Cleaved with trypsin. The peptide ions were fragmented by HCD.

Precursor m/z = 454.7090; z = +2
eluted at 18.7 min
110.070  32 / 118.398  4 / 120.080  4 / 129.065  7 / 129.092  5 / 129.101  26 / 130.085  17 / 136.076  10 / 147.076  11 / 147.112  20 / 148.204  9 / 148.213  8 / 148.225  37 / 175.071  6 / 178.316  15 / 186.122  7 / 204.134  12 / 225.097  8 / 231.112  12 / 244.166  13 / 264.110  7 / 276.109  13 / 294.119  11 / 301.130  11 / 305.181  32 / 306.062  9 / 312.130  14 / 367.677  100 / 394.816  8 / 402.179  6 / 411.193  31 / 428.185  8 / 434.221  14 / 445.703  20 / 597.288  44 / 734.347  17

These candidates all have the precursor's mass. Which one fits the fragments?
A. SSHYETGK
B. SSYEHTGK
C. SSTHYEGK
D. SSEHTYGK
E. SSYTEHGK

(A)

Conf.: confident
Identified fragments: 367.677 (y6 2+) | 597.288 (y5) | 305.181 (y3) | 110.070 (immonium H) | 411.193 (y7 2+) | 129.101 (y1-H2O) | 147.112 (y1) | 445.703 (precursor-H2O 2+) | 734.347 (y6) | 130.085 (y1-NH3) | 434.221 (y4) | 312.130 (b3) | 204.134 (y2) | 301.130 (int. HY) | 147.076 (a2) | 294.119 (b3-H2O) | 136.076 (immonium Y) | 225.097 (int. SH) | 186.122 (y2-H2O) | 175.071 (b2)